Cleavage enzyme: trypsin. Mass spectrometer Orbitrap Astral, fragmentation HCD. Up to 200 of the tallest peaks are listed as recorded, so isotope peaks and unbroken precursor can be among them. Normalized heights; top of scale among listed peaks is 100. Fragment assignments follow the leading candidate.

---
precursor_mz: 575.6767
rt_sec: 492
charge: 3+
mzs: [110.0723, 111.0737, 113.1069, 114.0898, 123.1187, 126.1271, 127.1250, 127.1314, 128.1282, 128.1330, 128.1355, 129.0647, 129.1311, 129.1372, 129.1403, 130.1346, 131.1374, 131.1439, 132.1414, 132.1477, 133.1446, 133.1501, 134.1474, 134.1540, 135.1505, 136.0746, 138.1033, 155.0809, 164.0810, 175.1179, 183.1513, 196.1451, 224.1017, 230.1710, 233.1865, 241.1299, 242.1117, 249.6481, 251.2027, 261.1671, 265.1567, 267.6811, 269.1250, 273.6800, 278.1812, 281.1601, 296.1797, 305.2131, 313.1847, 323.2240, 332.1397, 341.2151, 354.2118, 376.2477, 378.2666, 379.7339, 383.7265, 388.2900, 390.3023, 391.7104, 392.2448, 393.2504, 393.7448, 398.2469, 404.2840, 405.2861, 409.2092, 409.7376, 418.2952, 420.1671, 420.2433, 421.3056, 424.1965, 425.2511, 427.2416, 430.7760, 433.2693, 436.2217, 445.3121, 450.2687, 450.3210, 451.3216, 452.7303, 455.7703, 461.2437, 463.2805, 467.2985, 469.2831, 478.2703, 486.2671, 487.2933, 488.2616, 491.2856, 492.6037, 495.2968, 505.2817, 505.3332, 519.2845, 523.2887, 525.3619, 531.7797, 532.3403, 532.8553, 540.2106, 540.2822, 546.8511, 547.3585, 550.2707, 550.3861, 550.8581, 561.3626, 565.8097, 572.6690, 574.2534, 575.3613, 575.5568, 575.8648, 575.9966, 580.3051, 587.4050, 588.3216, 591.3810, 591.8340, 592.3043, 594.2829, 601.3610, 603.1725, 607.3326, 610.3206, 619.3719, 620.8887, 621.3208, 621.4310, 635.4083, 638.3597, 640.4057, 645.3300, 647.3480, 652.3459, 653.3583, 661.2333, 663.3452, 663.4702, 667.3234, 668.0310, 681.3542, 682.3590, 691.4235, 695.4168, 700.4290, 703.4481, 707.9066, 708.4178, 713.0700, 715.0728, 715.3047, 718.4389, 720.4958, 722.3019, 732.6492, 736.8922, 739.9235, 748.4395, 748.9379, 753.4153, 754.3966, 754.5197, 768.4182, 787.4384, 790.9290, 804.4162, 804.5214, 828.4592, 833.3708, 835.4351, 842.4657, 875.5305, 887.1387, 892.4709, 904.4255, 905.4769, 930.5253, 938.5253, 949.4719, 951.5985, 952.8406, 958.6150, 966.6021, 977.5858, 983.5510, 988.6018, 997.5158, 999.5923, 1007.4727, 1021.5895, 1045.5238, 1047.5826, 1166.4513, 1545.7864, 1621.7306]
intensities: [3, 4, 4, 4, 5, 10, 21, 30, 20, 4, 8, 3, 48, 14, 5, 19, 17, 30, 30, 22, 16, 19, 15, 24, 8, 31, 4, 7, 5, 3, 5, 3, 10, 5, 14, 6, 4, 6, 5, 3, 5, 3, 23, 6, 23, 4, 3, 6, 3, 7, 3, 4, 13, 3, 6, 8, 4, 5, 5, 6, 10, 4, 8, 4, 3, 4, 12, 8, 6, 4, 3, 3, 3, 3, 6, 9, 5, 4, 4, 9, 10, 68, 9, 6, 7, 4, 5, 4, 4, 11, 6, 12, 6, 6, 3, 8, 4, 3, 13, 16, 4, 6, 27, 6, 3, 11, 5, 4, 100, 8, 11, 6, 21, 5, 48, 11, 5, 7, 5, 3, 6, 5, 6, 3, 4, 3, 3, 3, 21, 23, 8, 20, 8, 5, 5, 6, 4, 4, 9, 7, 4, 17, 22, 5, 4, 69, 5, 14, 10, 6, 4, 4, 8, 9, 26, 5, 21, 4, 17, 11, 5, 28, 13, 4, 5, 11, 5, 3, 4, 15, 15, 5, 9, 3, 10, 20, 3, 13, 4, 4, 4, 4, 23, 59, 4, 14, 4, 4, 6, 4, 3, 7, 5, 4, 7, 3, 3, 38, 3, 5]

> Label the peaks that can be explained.
y1 +K[TMTpro] = 451.3216, y2 +V = 550.3861, y3 +L = 663.4702, b1 +[TMTpro]-S = 392.2448, b2 +M = 523.2887, b3 +S = 610.3206, b4 +A = 681.3542, b6 +PG = 835.4351, b7 +N = 949.4719, b2-18 = 505.2817, b3-18 = 592.3043, b4-18 = 663.3452, b8-17 = 1045.5238, a2 = 495.2968, a4 = 653.3583, int(PGN) = 269.1250, int(NLL) = 341.2151, whole tag = 305.2131, tag reporter = 126.1271, tag reporter = 127.1250, tag reporter = 127.1314, tag reporter = 128.1282, tag reporter = 128.1330, tag reporter = 128.1355, tag reporter = 129.1311, tag reporter = 129.1372, tag reporter = 129.1403, tag reporter = 130.1346, tag reporter = 131.1374, tag reporter = 131.1439, tag reporter = 132.1414, tag reporter = 132.1477, tag reporter = 133.1446, tag reporter = 133.1501, tag reporter = 134.1474, tag reporter = 134.1540, tag reporter = 135.1505, b1 isotope = 393.2504, b4 isotope = 682.3590

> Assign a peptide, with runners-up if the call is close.
[TMTpro]-SMSAPGNLLVK[TMTpro]
Probability correct: 99%

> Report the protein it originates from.
Calcium/calmodulin-dependent protein kinase kinase 1 (CAMKK1, Q8N5S9), residues 473 to 483.